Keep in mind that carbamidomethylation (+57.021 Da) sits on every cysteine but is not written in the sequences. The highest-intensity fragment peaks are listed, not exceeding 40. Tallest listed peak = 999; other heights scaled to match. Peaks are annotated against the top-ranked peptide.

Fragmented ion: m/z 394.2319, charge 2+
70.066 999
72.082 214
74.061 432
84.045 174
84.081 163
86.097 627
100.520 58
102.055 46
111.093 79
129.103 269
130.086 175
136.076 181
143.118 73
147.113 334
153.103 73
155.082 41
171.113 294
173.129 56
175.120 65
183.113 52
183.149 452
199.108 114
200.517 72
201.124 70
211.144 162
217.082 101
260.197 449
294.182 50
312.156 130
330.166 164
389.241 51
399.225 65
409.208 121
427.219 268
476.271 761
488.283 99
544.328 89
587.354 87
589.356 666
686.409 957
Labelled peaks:
mz,ion
147.11,y1
260.20,y2
389.24,y3
476.27,y4
589.36,y5
686.41,y6
199.11,b2
399.23,b4
129.10,y1-H2O
130.09,y1-NH3
294.18,b3-H2O
74.06,a1
171.11,a2
173.13,IS-CO internal
183.11,IS-H2O internal
183.15,PI-CO internal
201.12,IS internal
211.14,PI internal
217.08,SE internal
312.16,ISE-H2O internal
330.17,ISE internal
427.22,PISE internal
70.07,imm. P
84.05,imm. E-H2O
84.08,imm. K-NH3
86.10,imm. L/I
102.06,imm. E
Sequence: TPISEIK [near certain]
PTMs: none | Molecular formula: C35H62N8O12 | Calculated mass: 786.4487 Da | Explained intensity: 87% | Neutral mass: 786.449 Da | Stretches of unproven order: none

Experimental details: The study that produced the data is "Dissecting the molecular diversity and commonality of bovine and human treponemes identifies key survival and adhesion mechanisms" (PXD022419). Recorded for this sample: organism: Treponema phagedenis; material: cell pellet. Protease used: trypsin. The instrument was Q Exactive.